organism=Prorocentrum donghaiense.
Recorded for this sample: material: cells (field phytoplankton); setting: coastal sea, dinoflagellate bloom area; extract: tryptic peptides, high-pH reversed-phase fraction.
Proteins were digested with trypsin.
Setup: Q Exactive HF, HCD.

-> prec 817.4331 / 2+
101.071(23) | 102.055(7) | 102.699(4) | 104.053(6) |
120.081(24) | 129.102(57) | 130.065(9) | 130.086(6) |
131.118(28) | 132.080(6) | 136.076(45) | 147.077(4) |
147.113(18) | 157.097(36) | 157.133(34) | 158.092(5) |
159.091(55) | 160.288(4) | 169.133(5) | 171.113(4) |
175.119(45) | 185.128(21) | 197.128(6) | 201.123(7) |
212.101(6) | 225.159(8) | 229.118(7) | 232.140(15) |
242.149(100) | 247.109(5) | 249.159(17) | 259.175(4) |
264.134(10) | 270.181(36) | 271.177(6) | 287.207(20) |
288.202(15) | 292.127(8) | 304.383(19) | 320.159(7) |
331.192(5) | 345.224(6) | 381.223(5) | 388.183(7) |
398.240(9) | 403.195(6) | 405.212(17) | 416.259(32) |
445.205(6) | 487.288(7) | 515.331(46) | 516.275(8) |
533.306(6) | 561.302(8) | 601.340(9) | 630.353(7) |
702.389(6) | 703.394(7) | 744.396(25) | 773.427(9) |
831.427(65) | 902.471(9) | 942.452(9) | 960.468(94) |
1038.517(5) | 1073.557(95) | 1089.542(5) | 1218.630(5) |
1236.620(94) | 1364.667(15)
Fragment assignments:
  242.15 int LQ
  1073.56 y9
  1236.62 y10
  960.47 y8
  831.43 y7
  129.10 a2
  515.33 y4
  175.12 y1
  136.08 Imm-Y
  270.18 b3
  157.10 b2
  416.26 y3
  744.40 y6
  101.07 Imm-Q
  405.21 int LQY
  288.20 y2
  1364.67 y11
  264.13 int QY-CO
  942.45 y8-H2O
  398.24 b4
  292.13 int QY
  561.30 b5
  102.06 Imm-E
  630.35 y5
  533.31 a5
  271.18 y2-NH3
  158.09 y1-NH3
First choice: GVLQYLESNDVQIR [high, 99%]
Modifications: none; Calculated monoisotopic mass: 1632.8471 Da; Error: +2.8 ppm; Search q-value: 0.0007; Protein: Uncharacterized protein (PCOR1329_LOCUS46596, A0ABN9UA07); Residues: 342-355; Precursor neutral mass: 1632.852 Da